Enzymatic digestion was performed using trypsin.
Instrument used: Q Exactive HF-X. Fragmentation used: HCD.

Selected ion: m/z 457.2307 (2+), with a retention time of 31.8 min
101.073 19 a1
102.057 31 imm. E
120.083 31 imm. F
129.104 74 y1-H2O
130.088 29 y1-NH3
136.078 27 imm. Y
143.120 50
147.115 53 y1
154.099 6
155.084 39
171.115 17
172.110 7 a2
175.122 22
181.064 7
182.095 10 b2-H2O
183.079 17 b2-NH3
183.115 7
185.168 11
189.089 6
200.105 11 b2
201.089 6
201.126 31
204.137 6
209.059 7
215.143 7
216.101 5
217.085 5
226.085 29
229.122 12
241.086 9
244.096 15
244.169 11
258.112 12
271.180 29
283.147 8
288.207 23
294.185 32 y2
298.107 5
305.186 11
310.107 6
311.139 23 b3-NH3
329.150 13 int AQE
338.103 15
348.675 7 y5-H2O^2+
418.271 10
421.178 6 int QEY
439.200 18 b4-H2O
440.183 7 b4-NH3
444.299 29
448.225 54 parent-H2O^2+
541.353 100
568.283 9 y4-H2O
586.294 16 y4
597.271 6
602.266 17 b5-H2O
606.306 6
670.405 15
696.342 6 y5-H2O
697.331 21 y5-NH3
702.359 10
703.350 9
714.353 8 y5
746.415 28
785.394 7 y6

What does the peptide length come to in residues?
7 residues.

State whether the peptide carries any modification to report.
Modifications to report: none.

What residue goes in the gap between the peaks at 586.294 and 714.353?
Delta = 128.059; match: glutamine (Q) (residue mass 128.059).

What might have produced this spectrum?
QAQEYFK
ID confidence: confident, 99%
Not ruled out: n/a

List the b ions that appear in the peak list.
b2.

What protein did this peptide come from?
Tetratricopeptide repeat protein (RAK27_16475, A0AAW9JTR7, Carnobacterium maltaromaticum), residues 155 to 161.